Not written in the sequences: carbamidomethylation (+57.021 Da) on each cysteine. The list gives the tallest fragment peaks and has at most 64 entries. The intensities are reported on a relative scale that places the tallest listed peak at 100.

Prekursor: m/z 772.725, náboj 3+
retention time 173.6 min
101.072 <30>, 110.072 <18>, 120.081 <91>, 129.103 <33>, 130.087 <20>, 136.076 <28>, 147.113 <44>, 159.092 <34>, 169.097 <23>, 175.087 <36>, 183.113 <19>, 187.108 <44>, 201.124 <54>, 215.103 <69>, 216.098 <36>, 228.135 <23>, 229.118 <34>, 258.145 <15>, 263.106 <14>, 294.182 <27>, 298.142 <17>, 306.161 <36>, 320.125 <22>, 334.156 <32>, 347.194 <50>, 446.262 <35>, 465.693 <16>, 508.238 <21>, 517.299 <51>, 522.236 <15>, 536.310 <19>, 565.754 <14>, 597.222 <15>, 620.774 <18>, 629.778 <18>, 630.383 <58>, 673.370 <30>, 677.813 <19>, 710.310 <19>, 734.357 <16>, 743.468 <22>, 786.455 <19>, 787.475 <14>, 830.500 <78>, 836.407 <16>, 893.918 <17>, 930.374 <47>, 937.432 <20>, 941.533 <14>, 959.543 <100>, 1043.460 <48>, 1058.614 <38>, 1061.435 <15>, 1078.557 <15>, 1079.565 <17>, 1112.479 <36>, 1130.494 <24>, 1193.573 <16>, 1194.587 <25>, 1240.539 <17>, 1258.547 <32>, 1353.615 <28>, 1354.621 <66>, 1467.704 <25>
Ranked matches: {"FWSQHEDISQVESILAVAEK": "confident, 99%"}
Modifications: none; Explained intensity: 64%; Cleavages seen: 13 of 19; Source protein: Glutathione S-transferase kappa (GSTK1, F1N9G6); Organism: Gallus gallus; Measured neutral mass: 2315.153 Da
Peak assignments: {"y9": 959.54, "imm. F": 120.08, "y8": 830.50, "y6": 630.38, "internal-IS": 201.12, "y5": 517.30, "y3": 347.19, "b8": 1043.46, "b7": 930.37, "y1": 147.11, "y10": 1058.61, "b9-H2O": 1112.48, "a2": 306.16, "internal-SQ": 216.10, "y4": 446.26, "imm. W": 159.09, "internal-DI": 229.12, "y1-H2O": 129.10, "b2": 334.16, "b10": 1258.55, "imm. Q": 101.07, "b9": 1130.49, "internal-QV": 228.14, "y7": 743.47, "y1-NH3": 130.09, "internal-IS-H2O": 183.11, "imm. H": 110.07, "b10++": 629.78, "b10-H2O++": 620.77, "b10-H2O": 1240.54, "b7++": 465.69, "b8++": 522.24, "y2-H2O": 258.15, "y9-H2O": 941.53, "b9++": 565.75}
Probably mixed in: VDLNSNGFICDYELHELFK, charge 3, m/z 771.70; its peaks: b2 215.10, y2 294.18, y4 536.31, y5 673.37, y6 786.46, y8 1078.56, y10 1353.62

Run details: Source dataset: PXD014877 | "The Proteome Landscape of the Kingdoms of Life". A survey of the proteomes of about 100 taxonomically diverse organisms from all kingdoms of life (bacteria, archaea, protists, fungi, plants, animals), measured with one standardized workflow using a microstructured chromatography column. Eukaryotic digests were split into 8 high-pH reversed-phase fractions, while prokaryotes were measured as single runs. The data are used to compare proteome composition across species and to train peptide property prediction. Experimental condition: organism: Gallus gallus; fraction: high-pH fraction 7. Peptides were produced with trypsin as the protease. Acquired on Q Exactive with HCD.